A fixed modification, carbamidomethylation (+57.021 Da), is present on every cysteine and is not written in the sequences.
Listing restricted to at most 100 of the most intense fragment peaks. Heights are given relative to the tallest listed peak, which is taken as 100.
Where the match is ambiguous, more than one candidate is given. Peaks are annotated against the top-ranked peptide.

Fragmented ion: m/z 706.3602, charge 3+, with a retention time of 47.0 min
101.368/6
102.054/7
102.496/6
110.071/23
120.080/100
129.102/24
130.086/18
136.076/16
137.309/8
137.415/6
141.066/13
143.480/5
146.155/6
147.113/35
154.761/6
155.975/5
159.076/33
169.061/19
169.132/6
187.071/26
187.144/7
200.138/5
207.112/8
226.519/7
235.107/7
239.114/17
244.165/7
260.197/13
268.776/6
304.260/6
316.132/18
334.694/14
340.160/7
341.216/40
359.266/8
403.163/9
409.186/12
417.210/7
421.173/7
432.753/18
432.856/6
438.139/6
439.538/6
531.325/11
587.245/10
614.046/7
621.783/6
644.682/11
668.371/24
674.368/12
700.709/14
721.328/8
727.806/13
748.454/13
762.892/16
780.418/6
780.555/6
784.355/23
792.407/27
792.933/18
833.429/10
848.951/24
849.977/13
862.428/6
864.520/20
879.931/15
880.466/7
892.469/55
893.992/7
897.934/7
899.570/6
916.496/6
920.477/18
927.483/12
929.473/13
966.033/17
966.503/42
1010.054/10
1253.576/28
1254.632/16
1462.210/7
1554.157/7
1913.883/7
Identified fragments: 110.071 [Imm-H]; 120.080 [Imm-F]; 129.102 [y1-H2O]; 130.086 [y1-NH3]; 147.113 [y1]; 159.076 [a2]; 169.061 [b2-H2O]; 187.071 [b2]; 207.112 [internal-SF-CO]; 235.107 [internal-SF]; 260.197 [y2]; 316.132 [b3-H2O]; 334.694 [y6²⁺]; 359.266 [y3]; 403.163 [b4-H2O]; 421.173 [b4]; 432.753 [y8²⁺]; 668.371 [y6]; 792.407 [y14²⁺]; 848.951 [y15²⁺]; 892.469 [y16²⁺]; 1253.576 [b11]
Likeliest peptide: [Acetyl]-GSFSLSVRDFDPVHGDVIK, probability 99%
Modifications: acetylation on the N-terminus
Elemental formula: C95H145N25O30
Calculated monoisotopic mass: 2116.0589 Da
Error: -0.1 ppm
Explained intensity: 45%
Backbone bonds with an ion: 9 of 18
Protein match: Tyrosine-protein kinase Lyn (LYN, P07948)
Protein positions: 163-181
Measured neutral mass: 2116.059 Da
Order taken from the database: G1-S2, S6-D11, P12-V13, H14-D16

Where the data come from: Organism: Homo sapiens. The proteins had been digested by trypsin. Tandem mass spectra were obtained by HCD.